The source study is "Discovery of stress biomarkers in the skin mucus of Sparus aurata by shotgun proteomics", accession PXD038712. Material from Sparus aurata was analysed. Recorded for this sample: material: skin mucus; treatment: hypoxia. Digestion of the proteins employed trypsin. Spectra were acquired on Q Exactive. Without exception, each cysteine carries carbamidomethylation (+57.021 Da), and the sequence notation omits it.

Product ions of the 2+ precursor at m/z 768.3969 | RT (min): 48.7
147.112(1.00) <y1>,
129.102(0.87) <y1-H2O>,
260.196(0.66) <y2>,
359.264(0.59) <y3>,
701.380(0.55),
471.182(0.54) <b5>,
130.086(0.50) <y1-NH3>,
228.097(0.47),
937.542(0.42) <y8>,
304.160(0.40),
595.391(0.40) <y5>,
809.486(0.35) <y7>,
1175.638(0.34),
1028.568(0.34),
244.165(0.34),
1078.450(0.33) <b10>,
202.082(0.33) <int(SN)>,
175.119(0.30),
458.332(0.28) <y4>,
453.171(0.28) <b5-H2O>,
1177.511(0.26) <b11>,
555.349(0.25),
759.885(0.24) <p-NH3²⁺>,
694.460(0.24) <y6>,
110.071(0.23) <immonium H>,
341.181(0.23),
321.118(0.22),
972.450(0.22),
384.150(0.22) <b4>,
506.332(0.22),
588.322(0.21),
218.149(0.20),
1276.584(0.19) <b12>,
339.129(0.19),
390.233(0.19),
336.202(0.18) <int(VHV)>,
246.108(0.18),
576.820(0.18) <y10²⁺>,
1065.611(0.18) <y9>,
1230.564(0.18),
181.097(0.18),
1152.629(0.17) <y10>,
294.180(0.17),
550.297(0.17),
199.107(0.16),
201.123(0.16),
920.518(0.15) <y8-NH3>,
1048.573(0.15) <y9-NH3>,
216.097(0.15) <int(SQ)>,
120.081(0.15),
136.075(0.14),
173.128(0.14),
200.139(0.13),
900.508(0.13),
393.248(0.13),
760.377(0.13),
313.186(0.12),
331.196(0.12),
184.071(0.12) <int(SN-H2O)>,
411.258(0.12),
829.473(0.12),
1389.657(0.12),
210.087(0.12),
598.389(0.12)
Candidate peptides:
- (-17.03)-QASNSQQDVHVVLK	0.99
Modifications: cyclisation to pyroglutamate on the N-terminus
Molecular formula: C65H106N20O23
Calculated monoisotopic mass: 1534.7740 Da
Matched intensity: 55%
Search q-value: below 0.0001
Source protein: NSFL1 cofactor p47 (NSFL1C, A0A671WXW5)
Location: 174-187
Observed mass: 1534.779 Da
Stretches of unproven order: Q1-N4
Likely interfering peptide: ASSIFGAAKPVDTAAK, 2+, precursor 767.42. Ions: y2 218.149, b3 246.108, y4 390.233, y7 701.380, y8 829.473, y9 900.508, y11 1028.568, y12 1175.638